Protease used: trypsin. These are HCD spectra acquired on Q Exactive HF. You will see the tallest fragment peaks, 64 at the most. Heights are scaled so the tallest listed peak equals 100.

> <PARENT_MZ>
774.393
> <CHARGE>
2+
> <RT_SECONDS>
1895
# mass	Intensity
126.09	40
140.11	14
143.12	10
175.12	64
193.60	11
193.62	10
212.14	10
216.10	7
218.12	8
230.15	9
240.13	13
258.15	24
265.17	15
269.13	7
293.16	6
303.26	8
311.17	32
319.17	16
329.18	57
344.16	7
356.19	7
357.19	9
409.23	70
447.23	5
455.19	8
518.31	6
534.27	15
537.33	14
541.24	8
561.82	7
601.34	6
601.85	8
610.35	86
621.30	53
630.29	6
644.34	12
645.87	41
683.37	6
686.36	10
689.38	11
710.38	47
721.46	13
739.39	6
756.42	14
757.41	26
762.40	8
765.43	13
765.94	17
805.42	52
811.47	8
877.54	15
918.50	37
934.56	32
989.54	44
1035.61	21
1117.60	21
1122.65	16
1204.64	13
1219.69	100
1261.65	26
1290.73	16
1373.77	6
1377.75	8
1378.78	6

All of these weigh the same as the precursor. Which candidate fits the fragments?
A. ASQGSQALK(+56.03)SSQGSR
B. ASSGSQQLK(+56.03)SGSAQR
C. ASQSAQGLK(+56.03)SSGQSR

It is A, ASQGSQALK(+56.03)SSQGSR. Count of matched b and y ions: 13 for A, 1 for B and 8 for C.

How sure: 0.90
Fragment assignments: y1 (175.12); b3-H2O (269.13); y3 (319.17); b4 (344.16); y4 (447.23); y5 (534.27); b6-H2O (541.24); y6 (621.30); b7 (630.29); y13-H2O 2+ (686.36); y7 (805.42); y8 (918.50); y9 (989.54); y10 (1117.60); y11 (1204.64); y12 (1261.65)